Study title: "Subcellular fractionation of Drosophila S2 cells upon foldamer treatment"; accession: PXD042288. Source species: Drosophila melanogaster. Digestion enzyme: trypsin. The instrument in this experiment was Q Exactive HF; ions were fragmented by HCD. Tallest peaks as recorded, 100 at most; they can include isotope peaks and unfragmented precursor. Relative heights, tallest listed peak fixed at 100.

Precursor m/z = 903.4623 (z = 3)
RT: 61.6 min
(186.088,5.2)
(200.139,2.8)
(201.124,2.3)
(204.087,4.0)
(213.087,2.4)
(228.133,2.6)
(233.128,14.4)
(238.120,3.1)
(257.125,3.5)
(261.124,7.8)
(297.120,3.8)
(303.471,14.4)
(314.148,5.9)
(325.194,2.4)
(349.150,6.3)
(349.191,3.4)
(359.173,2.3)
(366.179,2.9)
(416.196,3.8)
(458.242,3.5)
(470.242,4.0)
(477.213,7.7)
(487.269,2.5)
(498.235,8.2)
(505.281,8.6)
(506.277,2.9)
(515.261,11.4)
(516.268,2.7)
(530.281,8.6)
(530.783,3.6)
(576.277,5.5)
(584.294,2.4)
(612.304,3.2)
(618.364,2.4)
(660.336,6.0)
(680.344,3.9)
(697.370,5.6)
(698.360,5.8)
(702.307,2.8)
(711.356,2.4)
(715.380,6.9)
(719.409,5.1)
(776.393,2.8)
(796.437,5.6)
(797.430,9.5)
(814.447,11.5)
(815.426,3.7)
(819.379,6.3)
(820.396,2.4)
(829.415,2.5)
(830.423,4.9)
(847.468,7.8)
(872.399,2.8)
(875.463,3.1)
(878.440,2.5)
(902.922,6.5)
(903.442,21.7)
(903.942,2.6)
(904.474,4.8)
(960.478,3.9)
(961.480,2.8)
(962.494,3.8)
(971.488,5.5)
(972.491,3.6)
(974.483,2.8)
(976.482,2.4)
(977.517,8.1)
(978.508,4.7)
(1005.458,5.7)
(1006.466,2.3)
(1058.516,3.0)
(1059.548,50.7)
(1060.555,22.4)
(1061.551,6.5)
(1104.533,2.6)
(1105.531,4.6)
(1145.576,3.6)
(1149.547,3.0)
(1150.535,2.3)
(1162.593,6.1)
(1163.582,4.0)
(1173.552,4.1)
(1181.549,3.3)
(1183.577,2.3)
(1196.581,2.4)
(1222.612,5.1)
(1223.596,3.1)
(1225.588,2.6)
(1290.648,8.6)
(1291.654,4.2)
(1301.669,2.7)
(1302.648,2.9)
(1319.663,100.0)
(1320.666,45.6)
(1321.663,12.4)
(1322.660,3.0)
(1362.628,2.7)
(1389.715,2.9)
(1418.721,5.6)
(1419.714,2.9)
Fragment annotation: y2 at 349.191; y4 at 505.281; y5 at 618.364; y6 at 719.409; y7 at 847.468; y8 at 962.494; y9 at 1059.548; y9^2 at 530.281; y10 at 1222.612; y11 at 1319.663; y11^2 at 660.336; y12 at 1418.721; b4 at 416.196; b5 at 515.261; b7 at 715.380; b8 at 814.447; b9 at 977.517; b11 at 1162.593; b12 at 1290.648; b13 at 1389.715; y4-H2O at 487.269; y11-H2O at 1301.669; y11-NH3 at 1302.648; y14-NH3^2 at 829.415; b5-NH3 at 498.235; b7-H2O at 697.370; b7-NH3 at 698.360; b8-H2O at 796.437; b8-NH3 at 797.430; b9-NH3 at 960.478; b11-NH3 at 1145.576; int. GQ at 186.088; int. QV-CO at 200.139; int. SI at 201.124; int. PD at 213.087; int. QV at 228.133; int. PY-CO at 233.128; int. QQ at 257.125; int. PY at 261.124; int. GQQ at 314.148; int. YGQ at 349.150; int. PFN at 359.173; int. PFNV at 458.242; int. YGQQ at 477.213; int. PDQTIG at 612.304; int. PYPDQT at 702.307; b5 isotope at 516.268; y9^2 isotope at 530.783; b9-NH3 isotope at 961.480; y9 isotope at 1060.555; y9 2nd isotope at 1061.551; b12 isotope at 1291.654; y11 isotope at 1320.666; y11 2nd isotope at 1321.663; y11 3rd isotope at 1322.660; y12 isotope at 1419.714
Interpretation: GPFNVSIVYGQQVPYPDQTIGVW[Oxidation]K - fair